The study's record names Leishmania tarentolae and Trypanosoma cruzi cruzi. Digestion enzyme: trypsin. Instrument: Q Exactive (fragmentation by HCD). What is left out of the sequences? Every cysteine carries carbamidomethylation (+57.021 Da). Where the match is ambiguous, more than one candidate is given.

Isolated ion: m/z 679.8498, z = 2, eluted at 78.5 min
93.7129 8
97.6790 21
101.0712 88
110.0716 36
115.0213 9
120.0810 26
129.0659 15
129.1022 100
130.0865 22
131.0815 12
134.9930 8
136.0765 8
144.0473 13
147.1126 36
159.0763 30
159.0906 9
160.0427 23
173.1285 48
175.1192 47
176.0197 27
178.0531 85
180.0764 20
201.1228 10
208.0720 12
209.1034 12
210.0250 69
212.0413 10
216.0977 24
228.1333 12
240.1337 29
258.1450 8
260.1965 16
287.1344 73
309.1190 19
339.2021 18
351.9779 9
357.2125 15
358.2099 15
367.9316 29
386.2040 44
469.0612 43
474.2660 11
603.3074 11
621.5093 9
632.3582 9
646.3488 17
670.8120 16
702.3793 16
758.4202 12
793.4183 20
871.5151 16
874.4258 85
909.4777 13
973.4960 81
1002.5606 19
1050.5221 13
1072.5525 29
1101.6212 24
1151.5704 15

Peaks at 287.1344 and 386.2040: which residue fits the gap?
The spacing of 99.0696 matches valine (V), whose residue mass is 99.0684.

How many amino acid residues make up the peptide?
The peptide is 13 residues long.

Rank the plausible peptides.
SAQVVGDVEAVER
Posterior probability: 0.99

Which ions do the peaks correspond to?
y1 +R = 175.12, y4 +AVE = 474.27, y5 +E = 603.31, y6 +V = 702.38, y8 +GD = 874.43, y9 +V = 973.50, y10 +V = 1072.55, b2 +SA = 159.08, b3 +Q = 287.13, b4 +V = 386.20, a2 = 131.08, a4 = 358.21, immonium Q = 101.07

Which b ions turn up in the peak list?
b2, b3 and b4.